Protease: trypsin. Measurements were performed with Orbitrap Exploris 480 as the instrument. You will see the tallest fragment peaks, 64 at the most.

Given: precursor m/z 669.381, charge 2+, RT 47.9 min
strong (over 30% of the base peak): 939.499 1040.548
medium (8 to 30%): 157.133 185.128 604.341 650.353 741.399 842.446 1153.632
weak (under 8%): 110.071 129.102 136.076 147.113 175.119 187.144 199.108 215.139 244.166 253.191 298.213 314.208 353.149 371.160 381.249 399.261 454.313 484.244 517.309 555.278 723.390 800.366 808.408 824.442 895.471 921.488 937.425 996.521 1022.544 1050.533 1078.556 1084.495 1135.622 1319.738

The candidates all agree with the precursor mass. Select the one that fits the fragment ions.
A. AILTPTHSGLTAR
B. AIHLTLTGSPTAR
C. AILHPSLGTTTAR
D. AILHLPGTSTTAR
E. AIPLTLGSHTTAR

Choice A (AILTPTHSGLTAR). Matched b and y ions per candidate: 11 for A, 3 for B, 5 for C, 5 for D and 4 for E.

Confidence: 99%
Fragment annotation:
175.119  y(1)
517.309  y(5)
604.341  y(6)
741.399  y(7)
842.446  y(8)
939.499  y(9)
1040.548  y(10)
1153.632  y(11)
185.128  b(2)
298.213  b(3)
399.261  b(4)
723.390  y(7)-H2O
824.442  y(8)-H2O
921.488  y(9)-H2O
1022.544  y(10)-H2O
1135.622  y(11)-H2O
381.249  b(4)-H2O
157.133  a(2)
187.144  internal LT-CO
199.108  internal TP
215.139  internal LT
110.071  imm. H